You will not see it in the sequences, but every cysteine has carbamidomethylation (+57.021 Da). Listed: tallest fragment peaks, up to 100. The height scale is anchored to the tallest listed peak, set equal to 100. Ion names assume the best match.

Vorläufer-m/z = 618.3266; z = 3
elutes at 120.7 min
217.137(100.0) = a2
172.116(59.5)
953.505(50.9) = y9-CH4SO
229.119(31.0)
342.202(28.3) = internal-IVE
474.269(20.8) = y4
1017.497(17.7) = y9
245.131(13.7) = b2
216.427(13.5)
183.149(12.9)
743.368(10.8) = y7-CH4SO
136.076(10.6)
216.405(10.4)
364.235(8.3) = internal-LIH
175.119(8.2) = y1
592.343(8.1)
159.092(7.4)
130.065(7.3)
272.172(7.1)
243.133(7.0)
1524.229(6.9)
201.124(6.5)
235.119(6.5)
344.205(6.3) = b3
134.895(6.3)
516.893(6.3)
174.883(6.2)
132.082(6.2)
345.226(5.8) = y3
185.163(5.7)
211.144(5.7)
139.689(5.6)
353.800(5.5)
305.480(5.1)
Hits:
#1 MIVELIHPIAM[+15.9949]DEGLR (confidence 90%)
Formula: C81H137N21O24S2
Calculated mass: 1851.9587 Da
Precursor error: -0.4 ppm
Matched intensity: 52%
Bonds covered: 6 of 15
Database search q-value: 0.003
Protein: Elongation factor Tu (tufB, B4F1I0)
Position in protein: 359-374
Observed mass: 1851.958 Da

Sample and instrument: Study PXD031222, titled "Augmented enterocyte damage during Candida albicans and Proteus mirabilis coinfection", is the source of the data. Species in the dataset: Candida albicans and Proteus mirabilis HI4320. Sample details: strain: HI4320; medium: KBM cell culture medium; treatment: none (unconditioned medium); time: 5 h. Proteolytic enzyme: trypsin. Mass spectrometer: Q Exactive HF.